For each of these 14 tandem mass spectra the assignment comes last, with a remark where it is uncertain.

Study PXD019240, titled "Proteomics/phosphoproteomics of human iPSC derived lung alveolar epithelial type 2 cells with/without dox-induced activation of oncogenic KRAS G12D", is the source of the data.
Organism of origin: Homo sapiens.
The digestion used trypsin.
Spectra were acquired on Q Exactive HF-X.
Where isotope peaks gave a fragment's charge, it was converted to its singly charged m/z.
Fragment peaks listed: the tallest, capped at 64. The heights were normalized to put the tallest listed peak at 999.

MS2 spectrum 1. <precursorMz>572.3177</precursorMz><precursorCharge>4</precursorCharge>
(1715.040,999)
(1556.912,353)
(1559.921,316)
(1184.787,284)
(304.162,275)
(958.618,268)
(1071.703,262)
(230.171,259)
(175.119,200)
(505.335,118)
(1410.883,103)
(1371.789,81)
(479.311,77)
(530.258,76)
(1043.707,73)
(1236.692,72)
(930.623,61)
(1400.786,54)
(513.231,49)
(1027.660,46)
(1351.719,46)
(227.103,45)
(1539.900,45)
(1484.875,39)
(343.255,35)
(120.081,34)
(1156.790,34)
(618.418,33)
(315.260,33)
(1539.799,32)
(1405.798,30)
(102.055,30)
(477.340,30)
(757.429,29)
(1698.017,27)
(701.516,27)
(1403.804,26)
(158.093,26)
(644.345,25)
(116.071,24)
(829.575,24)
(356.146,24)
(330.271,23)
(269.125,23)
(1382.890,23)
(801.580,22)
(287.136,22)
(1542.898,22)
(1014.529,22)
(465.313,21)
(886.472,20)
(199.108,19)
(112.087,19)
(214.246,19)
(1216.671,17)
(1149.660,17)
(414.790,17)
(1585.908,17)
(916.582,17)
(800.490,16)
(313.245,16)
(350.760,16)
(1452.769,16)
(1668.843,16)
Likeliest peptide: (tmt)-KFLESTDSFNNELK(tmt)R
Chance of being right: 0.60
Other possibilities: K(tmt)FLESTDSFNNELK(tmt)R, probability 0.30
These differ only in where the modification sits.
Species: Homo sapiens
Peak assignments, taking the likeliest candidate:
102.055 → imm. E
112.087 → imm. R-NH3
120.081 → imm. F
158.093 → y1-NH3
175.119 → y1
230.171 → tag ion
330.271 → a1
477.340 → a2
505.335 → b2
618.418 → b3
1149.660 → y7
1236.692 → y8
1351.719 → y9
1452.769 → y10
1539.799 → y11
1668.843 → y12

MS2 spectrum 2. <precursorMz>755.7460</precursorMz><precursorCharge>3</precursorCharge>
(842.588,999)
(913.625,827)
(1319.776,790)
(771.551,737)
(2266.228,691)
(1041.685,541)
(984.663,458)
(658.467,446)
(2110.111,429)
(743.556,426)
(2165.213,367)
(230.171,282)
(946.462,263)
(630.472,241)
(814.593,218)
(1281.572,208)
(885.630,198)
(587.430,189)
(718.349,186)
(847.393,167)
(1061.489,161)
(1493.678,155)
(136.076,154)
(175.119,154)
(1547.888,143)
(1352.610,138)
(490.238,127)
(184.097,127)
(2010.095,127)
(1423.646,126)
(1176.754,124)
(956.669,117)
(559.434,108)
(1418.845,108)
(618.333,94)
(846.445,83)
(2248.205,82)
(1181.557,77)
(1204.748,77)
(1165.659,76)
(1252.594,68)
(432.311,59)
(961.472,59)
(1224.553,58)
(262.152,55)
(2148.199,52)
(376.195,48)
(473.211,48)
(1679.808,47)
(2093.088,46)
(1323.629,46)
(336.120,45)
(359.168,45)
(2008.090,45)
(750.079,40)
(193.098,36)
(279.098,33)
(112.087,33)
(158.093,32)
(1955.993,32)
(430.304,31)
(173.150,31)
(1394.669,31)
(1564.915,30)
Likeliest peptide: (tmt)-K(tmt)ALAAAGYDVEK(succ)NNSR
Chance of being right: 0.90
Theoretical neutral mass: 2264.2167 Da
Peak assignments:
112.087 → imm. R-NH3
136.076 → imm. Y
158.093 → y1-NH3
175.119 → y1
230.171 → tag ion
262.152 → y2
279.098 → int. YD
336.120 → int. GYD
359.168 → y3-NH3
376.195 → y3
473.211 → y4-NH3
490.238 → y4
559.434 → a1
587.430 → b1
630.472 → a2
658.467 → b2
718.349 → y5
743.556 → a3
750.079 → parent-NH3³⁺
771.551 → b3
814.593 → a4
842.588 → b4
847.393 → y6
885.630 → a5
913.625 → b5
946.462 → y7
956.669 → a6
984.663 → b6
1041.685 → b7
1061.489 → y8
1176.754 → a8
1204.748 → b8
1224.553 → y9
1281.572 → y10
1319.776 → b9
1352.610 → y11
1418.845 → b10
1423.646 → y12
1547.888 → b11

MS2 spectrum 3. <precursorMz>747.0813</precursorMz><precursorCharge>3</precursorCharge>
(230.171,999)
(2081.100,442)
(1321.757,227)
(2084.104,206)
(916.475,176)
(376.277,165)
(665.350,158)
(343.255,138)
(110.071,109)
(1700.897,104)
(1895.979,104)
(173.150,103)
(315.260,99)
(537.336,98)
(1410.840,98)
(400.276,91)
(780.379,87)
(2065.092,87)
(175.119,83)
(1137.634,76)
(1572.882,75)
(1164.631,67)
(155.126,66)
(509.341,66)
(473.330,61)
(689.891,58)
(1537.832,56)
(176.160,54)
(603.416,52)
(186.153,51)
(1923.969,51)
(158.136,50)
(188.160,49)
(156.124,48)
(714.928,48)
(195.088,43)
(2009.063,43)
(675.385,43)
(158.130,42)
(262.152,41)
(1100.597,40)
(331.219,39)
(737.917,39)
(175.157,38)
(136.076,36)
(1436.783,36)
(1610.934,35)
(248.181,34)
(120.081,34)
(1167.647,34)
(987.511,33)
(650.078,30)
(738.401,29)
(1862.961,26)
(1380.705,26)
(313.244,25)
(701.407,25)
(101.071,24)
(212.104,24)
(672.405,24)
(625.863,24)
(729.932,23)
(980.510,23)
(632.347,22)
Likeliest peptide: (tmt)-LGHYTDAIK(tmt)DC(cam)EK(tmt) with an M+2 precursor
Chance of being right: 0.99
Theoretical neutral mass: 2236.2130 Da
Species: Homo sapiens
Peak assignments:
110.071 → imm. H
136.076 → imm. Y
230.171 → tag ion
315.260 → a1
343.255 → b1
376.277 → y1
400.276 → b2
509.341 → a3
537.336 → b3
625.863 → y6²⁺
665.350 → y3
780.379 → y4
916.475 → b6
987.511 → b7
1100.597 → b8
1137.634 → y5
1321.757 → y7
1436.783 → y8
1537.832 → y9
1572.882 → b10
1700.897 → y10

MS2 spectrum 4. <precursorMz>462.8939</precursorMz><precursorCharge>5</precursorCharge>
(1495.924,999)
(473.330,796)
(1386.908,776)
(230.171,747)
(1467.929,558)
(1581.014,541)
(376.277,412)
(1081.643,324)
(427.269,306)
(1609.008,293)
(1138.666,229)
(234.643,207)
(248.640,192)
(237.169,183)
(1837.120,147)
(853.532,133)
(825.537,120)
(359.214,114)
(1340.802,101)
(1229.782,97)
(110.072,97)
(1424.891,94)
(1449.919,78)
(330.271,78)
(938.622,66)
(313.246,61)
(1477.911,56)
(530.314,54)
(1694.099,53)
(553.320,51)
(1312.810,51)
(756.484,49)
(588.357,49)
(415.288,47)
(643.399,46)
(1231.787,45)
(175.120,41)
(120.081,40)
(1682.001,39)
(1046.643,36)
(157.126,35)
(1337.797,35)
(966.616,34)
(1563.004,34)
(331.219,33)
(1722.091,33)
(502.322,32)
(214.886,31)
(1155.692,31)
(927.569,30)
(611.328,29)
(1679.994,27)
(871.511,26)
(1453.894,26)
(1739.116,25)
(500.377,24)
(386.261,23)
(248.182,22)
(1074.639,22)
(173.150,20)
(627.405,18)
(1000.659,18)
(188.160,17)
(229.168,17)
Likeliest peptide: (tmt)-EHK(tmt)LDGK(tmt)LIDPK(tmt) with an M+1 precursor
Chance of being right: 0.99
Theoretical neutral mass: 2308.4290 Da
Species: Homo sapiens
Peak assignments:
110.072 → imm. H
230.171 → tag ion
237.169 → y2²⁺
248.640 → b2²⁺
331.219 → a1
359.214 → b1
376.277 → y1
415.288 → int. GK(tmt)
427.269 → b3²⁺
473.330 → y2
530.314 → int. DGK(tmt)
588.357 → y3
643.399 → int. K(tmt)LDG
825.537 → a3
853.532 → b3
938.622 → a4
966.616 → b4
1081.643 → b5
1138.666 → b6
1467.929 → a7
1477.911 → b7-H2O
1495.924 → b7
1581.014 → a8
1609.008 → b8
1694.099 → a9
1722.091 → b9
1837.120 → b10

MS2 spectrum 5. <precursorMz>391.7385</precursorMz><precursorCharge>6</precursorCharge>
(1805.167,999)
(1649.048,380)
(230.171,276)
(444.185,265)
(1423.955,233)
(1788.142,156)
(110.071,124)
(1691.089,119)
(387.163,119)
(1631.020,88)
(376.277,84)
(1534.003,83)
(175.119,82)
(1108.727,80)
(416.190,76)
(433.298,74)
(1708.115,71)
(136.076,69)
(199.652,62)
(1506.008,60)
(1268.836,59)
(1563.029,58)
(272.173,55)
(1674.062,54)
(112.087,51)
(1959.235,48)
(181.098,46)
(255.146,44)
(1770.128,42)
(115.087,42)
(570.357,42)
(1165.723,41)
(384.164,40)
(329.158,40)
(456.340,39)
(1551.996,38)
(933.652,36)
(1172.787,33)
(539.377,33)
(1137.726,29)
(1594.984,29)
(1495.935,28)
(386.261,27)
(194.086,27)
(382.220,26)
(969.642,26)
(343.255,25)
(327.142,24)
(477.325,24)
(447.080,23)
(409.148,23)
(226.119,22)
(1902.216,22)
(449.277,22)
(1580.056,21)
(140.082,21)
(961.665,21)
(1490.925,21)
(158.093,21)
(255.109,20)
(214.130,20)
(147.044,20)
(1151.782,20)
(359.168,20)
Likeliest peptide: DDRGPPQRPK(tmt)LNLK(tmt)PR
Chance of being right: 0.99
Theoretical neutral mass: 2344.3857 Da
Species: Homo sapiens
Peak assignments:
112.087 → imm. R-NH3
158.093 → y1-NH3
175.119 → y1
194.086 → b3²⁺
214.130 → int. RG
226.119 → int. PQ
230.171 → tag ion
255.146 → y2-NH3
272.173 → y2
329.158 → int. DRG
359.168 → a3
382.220 → int. PQR
387.163 → b3
416.190 → a4
444.185 → b4
969.642 → y6
1423.955 → y8
1563.029 → y9-NH3
1580.056 → y9
1691.089 → y10-NH3
1708.115 → y10
1788.142 → y11-NH3
1805.167 → y11
1902.216 → y12
1959.235 → y13

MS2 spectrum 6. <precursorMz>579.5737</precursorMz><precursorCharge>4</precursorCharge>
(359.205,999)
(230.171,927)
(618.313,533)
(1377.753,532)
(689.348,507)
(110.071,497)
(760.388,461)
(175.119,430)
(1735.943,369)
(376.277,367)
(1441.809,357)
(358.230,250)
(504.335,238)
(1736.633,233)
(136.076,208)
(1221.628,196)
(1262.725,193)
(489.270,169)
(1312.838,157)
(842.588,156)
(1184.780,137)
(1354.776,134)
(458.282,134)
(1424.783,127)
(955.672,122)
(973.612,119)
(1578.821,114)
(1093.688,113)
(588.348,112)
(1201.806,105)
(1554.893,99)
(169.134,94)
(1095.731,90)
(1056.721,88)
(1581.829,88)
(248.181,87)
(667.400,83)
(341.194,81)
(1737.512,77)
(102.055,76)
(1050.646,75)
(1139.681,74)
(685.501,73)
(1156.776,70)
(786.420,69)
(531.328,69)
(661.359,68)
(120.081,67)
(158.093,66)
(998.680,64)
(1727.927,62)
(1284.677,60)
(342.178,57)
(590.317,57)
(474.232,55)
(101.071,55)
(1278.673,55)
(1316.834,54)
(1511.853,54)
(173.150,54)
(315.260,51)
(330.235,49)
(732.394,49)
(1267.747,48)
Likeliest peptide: (tmt)-QMEAALSSK(tmt)ENYQK(tmt) with an M+1 precursor
Chance of being right: 0.99
Theoretical neutral mass: 2313.2607 Da
Species: Homo sapiens
Peak assignments:
101.071 → imm. Q
102.055 → imm. E
136.076 → imm. Y
230.171 → tag ion
330.235 → a1
358.230 → b1
376.277 → y1
489.270 → b2
504.335 → y2
590.317 → a3
618.313 → b3
661.359 → a4
667.400 → y3
689.348 → b4
732.394 → a5
760.388 → b5
1267.747 → y6
1354.776 → y7
1424.783 → y8-NH3
1441.809 → y8
1554.893 → y9

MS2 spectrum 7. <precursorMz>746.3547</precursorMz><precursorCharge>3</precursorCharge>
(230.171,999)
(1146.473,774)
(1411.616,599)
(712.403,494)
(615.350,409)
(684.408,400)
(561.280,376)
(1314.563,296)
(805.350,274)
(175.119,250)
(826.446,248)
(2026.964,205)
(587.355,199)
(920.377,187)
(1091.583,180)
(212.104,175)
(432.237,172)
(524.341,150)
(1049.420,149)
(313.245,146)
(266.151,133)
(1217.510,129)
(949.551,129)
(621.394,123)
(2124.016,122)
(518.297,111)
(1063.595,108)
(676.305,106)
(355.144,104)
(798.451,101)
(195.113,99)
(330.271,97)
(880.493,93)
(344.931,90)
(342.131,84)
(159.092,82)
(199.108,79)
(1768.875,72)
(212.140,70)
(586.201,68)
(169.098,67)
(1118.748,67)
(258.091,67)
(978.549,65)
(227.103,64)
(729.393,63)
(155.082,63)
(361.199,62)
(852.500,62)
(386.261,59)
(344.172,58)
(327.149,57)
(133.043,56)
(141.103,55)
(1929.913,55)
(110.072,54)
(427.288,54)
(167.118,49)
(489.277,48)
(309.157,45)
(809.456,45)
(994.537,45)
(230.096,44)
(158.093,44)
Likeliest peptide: GGPPC(cam)K(tmt)PPAPEDEDEAWR
Chance of being right: 0.99
Theoretical neutral mass: 2236.0422 Da
Species: Homo sapiens
Peak assignments:
133.043 → imm. C(cam)
141.103 → int. PA-CO
155.082 → int. GP
158.093 → y1-NH3
159.092 → imm. W
167.118 → int. PP-CO
169.098 → int. PA
175.119 → y1
195.113 → int. PP
199.108 → int. PE-CO
212.104 → b3
227.103 → int. PE
230.096 → int. PC(cam)-CO
230.171 → tag ion
258.091 → int. PC(cam)
266.151 → int. PPA
309.157 → b4
342.131 → int. PED
344.172 → y2-NH3
355.144 → int. PPC(cam)
361.199 → y2
432.237 → y3
518.297 → int. C(cam)K(tmt)
561.280 → y4
586.201 → int. PEDED
615.350 → int. PC(cam)K(tmt)
676.305 → y5
712.403 → int. PPC(cam)K(tmt)
798.451 → a6
805.350 → y6
809.456 → int. PPC(cam)K(tmt)P
826.446 → b6
880.493 → int. PC(cam)K(tmt)PPA
920.377 → y7
1049.420 → y8
1063.595 → a9
1091.583 → b9
1146.473 → y9
1217.510 → y10
1314.563 → y11
1411.616 → y12
1768.875 → y13

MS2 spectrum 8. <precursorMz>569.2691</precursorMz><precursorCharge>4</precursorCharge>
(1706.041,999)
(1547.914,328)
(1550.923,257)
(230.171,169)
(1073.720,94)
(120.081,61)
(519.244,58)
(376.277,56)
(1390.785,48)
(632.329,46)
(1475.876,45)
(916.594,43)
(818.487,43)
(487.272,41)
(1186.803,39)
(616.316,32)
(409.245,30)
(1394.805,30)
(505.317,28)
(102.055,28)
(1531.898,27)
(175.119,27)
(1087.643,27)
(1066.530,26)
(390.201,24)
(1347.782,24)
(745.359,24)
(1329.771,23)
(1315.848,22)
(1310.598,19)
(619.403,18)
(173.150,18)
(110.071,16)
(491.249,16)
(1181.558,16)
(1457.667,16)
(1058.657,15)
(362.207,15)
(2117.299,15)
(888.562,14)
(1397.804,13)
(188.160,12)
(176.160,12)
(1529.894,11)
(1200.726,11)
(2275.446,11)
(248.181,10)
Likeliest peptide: (tmt)-AADEEAFEDNSEEYIRR with an M+1 precursor
Chance of being right: 0.90
Theoretical neutral mass: 2272.0447 Da
Species: Homo sapiens
Peak assignments:
102.055 → imm. E
120.081 → imm. F
175.119 → y1
230.171 → tag ion
487.272 → b3
616.316 → b4
745.359 → b5
1066.530 → y8
1181.558 → y9
1310.598 → y10
1457.667 → y11

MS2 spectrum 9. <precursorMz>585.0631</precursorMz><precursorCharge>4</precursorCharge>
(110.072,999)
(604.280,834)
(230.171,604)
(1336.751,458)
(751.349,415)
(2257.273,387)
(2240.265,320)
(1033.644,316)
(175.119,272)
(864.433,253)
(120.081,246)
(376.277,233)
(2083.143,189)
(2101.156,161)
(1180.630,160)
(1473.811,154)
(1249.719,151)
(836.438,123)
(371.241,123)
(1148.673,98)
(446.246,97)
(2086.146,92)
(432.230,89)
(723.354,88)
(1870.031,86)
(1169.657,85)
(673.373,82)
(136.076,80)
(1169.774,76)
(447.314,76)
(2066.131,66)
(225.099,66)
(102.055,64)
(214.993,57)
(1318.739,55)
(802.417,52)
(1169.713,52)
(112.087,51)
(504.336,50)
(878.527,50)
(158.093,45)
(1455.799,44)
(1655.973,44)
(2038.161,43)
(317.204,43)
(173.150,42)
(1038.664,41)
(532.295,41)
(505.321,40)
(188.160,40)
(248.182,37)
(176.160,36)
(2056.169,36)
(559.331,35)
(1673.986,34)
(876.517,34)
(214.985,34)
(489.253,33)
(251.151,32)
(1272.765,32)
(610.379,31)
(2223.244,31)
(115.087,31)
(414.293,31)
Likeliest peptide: (tmt)-SDGDFLHSTN(deam)GNK(tmt)EK(tmt)
Chance of being right: 0.99
Theoretical neutral mass: 2336.2217 Da
Species: Homo sapiens
Peak assignments:
102.055 → imm. E
110.072 → imm. H
120.081 → imm. F
225.099 → int. HS
230.171 → tag ion
251.151 → int. LH
317.204 → b1
376.277 → y1
432.230 → b2
489.253 → b3
505.321 → y2
604.280 → b4
723.354 → a5
751.349 → b5
836.438 → a6
864.433 → b6
1033.644 → y5
1148.673 → y6
1249.719 → y7
1318.739 → y8-H2O
1336.751 → y8
1455.799 → y9-H2O
1473.811 → y9

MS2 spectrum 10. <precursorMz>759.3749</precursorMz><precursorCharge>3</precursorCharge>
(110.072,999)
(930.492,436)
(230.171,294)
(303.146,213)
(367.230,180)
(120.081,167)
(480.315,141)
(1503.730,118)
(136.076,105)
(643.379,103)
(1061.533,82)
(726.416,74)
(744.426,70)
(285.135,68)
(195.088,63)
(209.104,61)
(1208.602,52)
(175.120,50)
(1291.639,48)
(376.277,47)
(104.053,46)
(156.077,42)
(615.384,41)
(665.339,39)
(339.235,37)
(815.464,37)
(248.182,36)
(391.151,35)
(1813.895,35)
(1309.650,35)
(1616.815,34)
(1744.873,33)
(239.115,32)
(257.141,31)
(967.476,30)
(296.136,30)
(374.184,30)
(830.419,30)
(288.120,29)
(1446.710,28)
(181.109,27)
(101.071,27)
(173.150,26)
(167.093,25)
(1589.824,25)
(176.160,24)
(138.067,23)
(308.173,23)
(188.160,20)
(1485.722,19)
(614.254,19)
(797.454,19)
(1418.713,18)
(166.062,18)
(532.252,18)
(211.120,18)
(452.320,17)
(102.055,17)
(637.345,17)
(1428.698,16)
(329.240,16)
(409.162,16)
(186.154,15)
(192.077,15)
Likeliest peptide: (tmt)-HLYTADMFTHGIQSAAHF
Chance of being right: 0.99
Theoretical neutral mass: 2275.1047 Da
Species: Homo sapiens
Peak assignments:
101.071 → imm. Q
104.053 → imm. M
110.072 → imm. H
120.081 → imm. F
136.076 → imm. Y
167.093 → int. HG-CO
181.109 → int. AH-CO
195.088 → int. HG
209.104 → int. AH
211.120 → int. TH-CO
230.171 → tag ion
239.115 → int. TH
285.135 → y2-H2O
288.120 → int. TAD
296.136 → int. THG
303.146 → y2
308.173 → int. HGI
339.235 → a1
367.230 → b1
374.184 → y3
452.320 → a2
480.315 → b2
532.252 → y5
615.384 → a3
643.379 → b3
726.416 → b4-H2O
744.426 → b4
797.454 → b5-H2O
815.464 → b5
830.419 → y8
930.492 → b6
967.476 → y9
1061.533 → b7
1208.602 → b8
1291.639 → b9-H2O
1309.650 → b9
1418.713 → a10
1428.698 → b10-H2O
1446.710 → b10
1485.722 → b11-H2O
1503.730 → b11
1616.815 → b12
1744.873 → b13
1813.895 → b14-H2O

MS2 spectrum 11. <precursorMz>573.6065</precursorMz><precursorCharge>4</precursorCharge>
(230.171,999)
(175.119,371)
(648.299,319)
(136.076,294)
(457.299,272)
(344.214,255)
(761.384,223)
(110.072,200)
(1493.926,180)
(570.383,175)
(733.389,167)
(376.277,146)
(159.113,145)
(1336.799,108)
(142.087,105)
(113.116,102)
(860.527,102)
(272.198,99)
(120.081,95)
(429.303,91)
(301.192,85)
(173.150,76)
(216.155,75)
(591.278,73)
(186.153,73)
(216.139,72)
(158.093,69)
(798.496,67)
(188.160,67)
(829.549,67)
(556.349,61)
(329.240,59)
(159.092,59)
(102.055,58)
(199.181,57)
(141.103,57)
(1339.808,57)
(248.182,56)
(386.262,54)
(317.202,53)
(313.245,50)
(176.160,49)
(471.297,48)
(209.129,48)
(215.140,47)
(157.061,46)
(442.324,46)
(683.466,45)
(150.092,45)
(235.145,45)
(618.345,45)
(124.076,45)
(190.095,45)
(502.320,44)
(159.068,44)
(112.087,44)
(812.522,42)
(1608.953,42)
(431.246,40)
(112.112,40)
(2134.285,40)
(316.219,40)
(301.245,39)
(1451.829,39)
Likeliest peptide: (tmt)-NLLLN(deam)GK(tmt)SYPTK(tmt)VR
Chance of being right: 0.99
Theoretical neutral mass: 2290.3981 Da
Species: Homo sapiens
Peak assignments:
112.087 → imm. R-NH3
136.076 → imm. Y
158.093 → y1-NH3
175.119 → y1
230.171 → tag ion
316.219 → a1
344.214 → b1
429.303 → a2
457.299 → b2
502.320 → int. GK(tmt)S
570.383 → b3
683.466 → b4
798.496 → b5
812.522 → y5-NH3
829.549 → y5
1493.926 → y9
1608.953 → y10

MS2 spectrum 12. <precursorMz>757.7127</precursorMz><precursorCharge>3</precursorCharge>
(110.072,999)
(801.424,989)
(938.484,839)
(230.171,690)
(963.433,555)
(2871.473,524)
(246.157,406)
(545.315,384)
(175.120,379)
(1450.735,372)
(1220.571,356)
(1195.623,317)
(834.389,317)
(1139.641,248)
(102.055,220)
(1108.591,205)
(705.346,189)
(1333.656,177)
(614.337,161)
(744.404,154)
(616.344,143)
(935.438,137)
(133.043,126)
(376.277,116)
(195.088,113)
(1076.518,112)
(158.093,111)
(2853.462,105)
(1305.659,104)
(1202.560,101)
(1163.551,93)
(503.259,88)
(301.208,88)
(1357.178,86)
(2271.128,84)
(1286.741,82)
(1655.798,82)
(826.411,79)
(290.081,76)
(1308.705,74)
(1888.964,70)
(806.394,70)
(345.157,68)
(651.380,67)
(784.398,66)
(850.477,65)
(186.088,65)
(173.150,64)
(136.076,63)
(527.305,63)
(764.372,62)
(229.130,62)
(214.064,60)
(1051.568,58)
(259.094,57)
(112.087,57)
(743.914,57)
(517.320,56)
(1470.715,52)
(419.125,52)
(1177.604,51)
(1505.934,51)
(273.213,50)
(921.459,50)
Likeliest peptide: (tmt)-SK(succ)C(cam)EELSGLHGQLQEAR
Chance of being right: 0.90
Theoretical neutral mass: 2270.1164 Da
Species: Homo sapiens
Peak assignments:
102.055 → imm. E
110.072 → imm. H
112.087 → imm. R-NH3
133.043 → imm. C(cam)
158.093 → y1-NH3
175.120 → y1
186.088 → int. GQ
195.088 → int. HG
229.130 → y2-NH3
230.171 → tag ion
246.157 → y2
259.094 → int. EE
290.081 → int. C(cam)E
419.125 → int. C(cam)EE
503.259 → y4
517.320 → a2
527.305 → b2-H2O
545.315 → b2
616.344 → y5
705.346 → b3
744.404 → y6
764.372 → b11²⁺
784.398 → y7-NH3
801.424 → y7
806.394 → a4
834.389 → b4
921.459 → y8-NH3
935.438 → a5
938.484 → y8
963.433 → b5
1051.568 → y9
1076.518 → b6
1108.591 → y10
1163.551 → b7
1177.604 → y11-H2O
1195.623 → y11
1202.560 → b8-H2O
1220.571 → b8
1305.659 → a9
1308.705 → y12
1333.656 → b9
1470.715 → b10
1655.798 → b12
2271.128 → parent

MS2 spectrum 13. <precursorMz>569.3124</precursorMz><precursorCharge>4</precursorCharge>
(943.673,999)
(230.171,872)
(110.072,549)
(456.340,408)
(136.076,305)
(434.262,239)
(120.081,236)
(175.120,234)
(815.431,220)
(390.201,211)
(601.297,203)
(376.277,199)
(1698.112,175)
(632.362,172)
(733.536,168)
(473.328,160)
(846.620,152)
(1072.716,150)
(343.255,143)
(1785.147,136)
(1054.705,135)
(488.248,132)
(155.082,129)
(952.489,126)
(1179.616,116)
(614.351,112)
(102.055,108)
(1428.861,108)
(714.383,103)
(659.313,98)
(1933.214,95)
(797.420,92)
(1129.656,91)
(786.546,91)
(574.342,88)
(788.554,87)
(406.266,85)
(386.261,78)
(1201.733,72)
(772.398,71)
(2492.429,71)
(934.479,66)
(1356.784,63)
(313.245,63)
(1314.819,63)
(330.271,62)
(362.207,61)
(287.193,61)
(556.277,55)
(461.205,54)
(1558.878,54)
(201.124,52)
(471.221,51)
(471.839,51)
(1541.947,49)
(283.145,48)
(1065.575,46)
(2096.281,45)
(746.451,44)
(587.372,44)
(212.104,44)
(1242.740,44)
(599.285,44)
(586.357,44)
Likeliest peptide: GPFTDVVTTNLK(tmt)LGNPTDR
Chance of being right: 0.90
Theoretical neutral mass: 2273.2219 Da
Species: Homo sapiens
Peak assignments:
120.081 → imm. F
155.082 → b2
175.120 → y1
230.171 → tag ion
471.221 → y4-NH3
488.248 → y4
599.285 → b6-H2O
659.313 → y6
772.398 → y7
1129.656 → y8
1242.740 → y9
1356.784 → y10
1558.878 → y12

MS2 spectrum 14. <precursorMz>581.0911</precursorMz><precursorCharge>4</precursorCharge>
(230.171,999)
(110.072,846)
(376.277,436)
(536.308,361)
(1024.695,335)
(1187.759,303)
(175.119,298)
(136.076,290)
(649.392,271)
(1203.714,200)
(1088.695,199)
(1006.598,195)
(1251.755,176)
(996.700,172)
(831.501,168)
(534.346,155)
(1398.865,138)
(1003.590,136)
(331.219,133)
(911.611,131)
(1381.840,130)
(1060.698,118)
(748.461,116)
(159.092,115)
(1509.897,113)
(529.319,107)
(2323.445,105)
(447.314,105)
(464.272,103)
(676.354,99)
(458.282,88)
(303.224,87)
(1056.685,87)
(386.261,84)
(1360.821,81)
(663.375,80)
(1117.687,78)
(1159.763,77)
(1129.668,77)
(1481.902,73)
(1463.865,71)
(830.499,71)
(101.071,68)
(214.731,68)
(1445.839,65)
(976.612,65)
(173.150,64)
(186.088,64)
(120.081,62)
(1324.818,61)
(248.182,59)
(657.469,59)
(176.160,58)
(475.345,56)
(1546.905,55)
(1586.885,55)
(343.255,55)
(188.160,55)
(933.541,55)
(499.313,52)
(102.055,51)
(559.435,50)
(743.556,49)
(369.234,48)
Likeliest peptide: (tmt)-K(tmt)ALM(ox)GLYHGQVLC(cam)K(tmt)
Chance of being right: 0.99
Theoretical neutral mass: 2320.3368 Da
Species: Homo sapiens
Peak assignments:
101.071 → imm. Q
110.072 → imm. H
136.076 → imm. Y
230.171 → tag ion
376.277 → y1
536.308 → y2
559.435 → a1
649.392 → y3
743.556 → a3
748.461 → y4
911.611 → b5-CH4SO
933.541 → y6
1024.695 → b6-CH4SO
1060.698 → a6
1088.695 → b6
1187.759 → b7-CH4SO
1251.755 → b7
1324.818 → b8-CH4SO
1381.840 → b9-CH4SO
1445.839 → b9
1509.897 → b10-CH4SO